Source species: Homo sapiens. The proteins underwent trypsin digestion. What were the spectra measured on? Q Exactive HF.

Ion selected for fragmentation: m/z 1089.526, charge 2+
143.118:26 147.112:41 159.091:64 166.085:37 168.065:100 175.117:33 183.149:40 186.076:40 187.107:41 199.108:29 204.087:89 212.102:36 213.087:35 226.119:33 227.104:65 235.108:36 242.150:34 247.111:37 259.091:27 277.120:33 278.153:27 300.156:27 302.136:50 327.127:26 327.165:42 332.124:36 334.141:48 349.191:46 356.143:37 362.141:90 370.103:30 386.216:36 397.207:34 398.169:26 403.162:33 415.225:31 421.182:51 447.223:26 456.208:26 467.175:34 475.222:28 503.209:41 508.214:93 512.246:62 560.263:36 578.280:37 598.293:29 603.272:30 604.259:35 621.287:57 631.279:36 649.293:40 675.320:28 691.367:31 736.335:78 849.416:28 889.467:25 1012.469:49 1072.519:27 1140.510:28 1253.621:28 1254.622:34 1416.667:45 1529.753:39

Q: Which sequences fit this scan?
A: DSFEGLLYLQYLDLSC(cam)NK
How sure: high, 99%

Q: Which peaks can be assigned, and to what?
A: 147.11 [y(1)], 332.12 [b(3)-18], 421.18 [y(3)], 447.22 [FEGL internal], 508.21 [y(4)], 621.29 [y(5)], 631.28 [b(6)-18], 649.29 [b(6)], 736.34 [y(6)], 849.42 [y(7)], 1012.47 [y(8)], 1140.51 [y(9)], 1253.62 [y(10)], 1254.62 [y(10)+i], 1416.67 [y(11)], 1529.75 [y(12)]

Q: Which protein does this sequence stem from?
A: Leucine-rich repeat-containing protein 37B (LRRC37B, Q96QE4), residues 597 to 614.

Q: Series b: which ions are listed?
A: b6.

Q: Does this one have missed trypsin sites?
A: None present.